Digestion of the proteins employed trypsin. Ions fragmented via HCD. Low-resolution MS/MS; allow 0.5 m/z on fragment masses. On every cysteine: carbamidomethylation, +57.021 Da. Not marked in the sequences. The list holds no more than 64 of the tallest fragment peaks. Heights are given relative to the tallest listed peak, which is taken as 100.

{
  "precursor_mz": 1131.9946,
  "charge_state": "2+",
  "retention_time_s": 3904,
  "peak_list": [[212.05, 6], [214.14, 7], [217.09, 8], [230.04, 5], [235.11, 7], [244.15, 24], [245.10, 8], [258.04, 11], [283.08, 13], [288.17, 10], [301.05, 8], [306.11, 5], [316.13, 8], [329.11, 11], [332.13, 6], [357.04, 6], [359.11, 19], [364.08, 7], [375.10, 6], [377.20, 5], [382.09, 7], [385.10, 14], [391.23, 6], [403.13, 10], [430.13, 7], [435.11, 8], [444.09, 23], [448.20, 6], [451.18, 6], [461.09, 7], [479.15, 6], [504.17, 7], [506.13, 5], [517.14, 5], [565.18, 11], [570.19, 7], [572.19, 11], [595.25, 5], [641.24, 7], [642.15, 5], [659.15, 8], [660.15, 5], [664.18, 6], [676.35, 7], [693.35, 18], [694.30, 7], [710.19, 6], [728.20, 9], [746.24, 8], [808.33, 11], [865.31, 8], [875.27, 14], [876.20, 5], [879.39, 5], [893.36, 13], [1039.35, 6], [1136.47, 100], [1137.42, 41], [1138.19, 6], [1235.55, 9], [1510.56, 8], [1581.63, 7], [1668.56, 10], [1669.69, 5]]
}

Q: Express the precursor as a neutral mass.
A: 2261.975 Da; that is (m/z − 1.00728) times 2.

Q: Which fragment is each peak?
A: 244.15 y2 +PK; 391.23 y3 +F; 565.18 y5 +SS; 693.35 y6 +Q; 808.33 y7 +D; 879.39 y8 +A; 1039.35 y9 +C; 1136.47 y10 +P; 1235.55 y11 +V; 1510.56 y13 +S[Formyl]C; 1581.63 y14 +A; 1668.56 y15 +S; 214.14 b3 +AAA; 301.05 b4 +S; 448.20 b5 +F; 595.25 b6 +F; 676.35 y6-NH3; 283.08 b4-H2O; 430.13 b5-H2O; 664.18 b7-H2O; 694.30 y6 iso1; 1137.42 y10 iso1; 1669.69 y15 iso1

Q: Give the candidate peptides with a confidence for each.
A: AAASFFSAS[Formyl]CVPCADQSSFPK (probable)

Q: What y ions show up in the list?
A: y2, y3, y5, y6, y7, y8, y9, y10, y11, y13, y14 and y15.

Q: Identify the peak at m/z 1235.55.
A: Ion y11 is the peak at m/z 1235.55: the last 11 residues (VPCADQSSFPK), charge 1+.